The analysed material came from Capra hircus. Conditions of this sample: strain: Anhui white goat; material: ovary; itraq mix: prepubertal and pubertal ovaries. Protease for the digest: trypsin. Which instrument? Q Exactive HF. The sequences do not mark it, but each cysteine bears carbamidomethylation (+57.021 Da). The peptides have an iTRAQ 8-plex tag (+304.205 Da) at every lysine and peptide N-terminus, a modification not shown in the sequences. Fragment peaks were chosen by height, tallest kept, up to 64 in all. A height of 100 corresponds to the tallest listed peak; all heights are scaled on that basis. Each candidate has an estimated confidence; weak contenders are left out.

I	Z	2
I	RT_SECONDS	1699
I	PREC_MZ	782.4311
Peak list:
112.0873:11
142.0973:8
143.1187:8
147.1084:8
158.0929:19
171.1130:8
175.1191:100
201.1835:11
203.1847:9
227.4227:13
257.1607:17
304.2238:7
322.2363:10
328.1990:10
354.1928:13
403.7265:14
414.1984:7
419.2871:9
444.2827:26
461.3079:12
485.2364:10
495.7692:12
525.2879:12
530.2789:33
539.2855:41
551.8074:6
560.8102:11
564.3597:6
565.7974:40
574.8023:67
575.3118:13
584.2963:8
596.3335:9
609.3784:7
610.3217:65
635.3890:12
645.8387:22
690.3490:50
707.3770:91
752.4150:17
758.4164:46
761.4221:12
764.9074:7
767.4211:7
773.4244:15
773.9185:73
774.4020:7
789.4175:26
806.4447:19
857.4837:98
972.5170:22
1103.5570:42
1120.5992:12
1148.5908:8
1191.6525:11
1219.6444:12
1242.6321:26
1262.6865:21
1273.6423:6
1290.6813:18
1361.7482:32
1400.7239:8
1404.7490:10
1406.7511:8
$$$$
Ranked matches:
  RMDVPSSAAAVR (prob. 0.99)
Chemical formula: C58[13C]7H114N21[15N]O20S
Error: -1.9 ppm
Backbone bonds with an ion: 10 of 11
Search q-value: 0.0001
Assigned peaks:
112.0873,R-NH3 immonium
143.1187,internal-AV-CO
158.0929,y1-NH3
171.1130,internal-AV
175.1191,y1
257.1607,y2-NH3
328.1990,y3-NH3
414.1984,internal-PSSAA
461.3079,b1
485.2364,internal-PSSAAA
495.7692,b6 2+
530.2789,b7-H2O 2+
539.2855,b7 2+
564.3597,a2
565.7974,b8-H2O 2+
574.8023,b8 2+
610.3217,b9 2+
645.8387,b10 2+
690.3490,b3-NH3
707.3770,b3
758.4164,y8
773.4244,parent-H2O 2+
773.9185,parent-NH3 2+
789.4175,b4-NH3
806.4447,b4
857.4837,y9
972.5170,y10
1103.5570,y11
1120.5992,a8
1148.5908,b8
1219.6444,b9
1262.6865,a10
1273.6423,b10-NH3
1290.6813,b10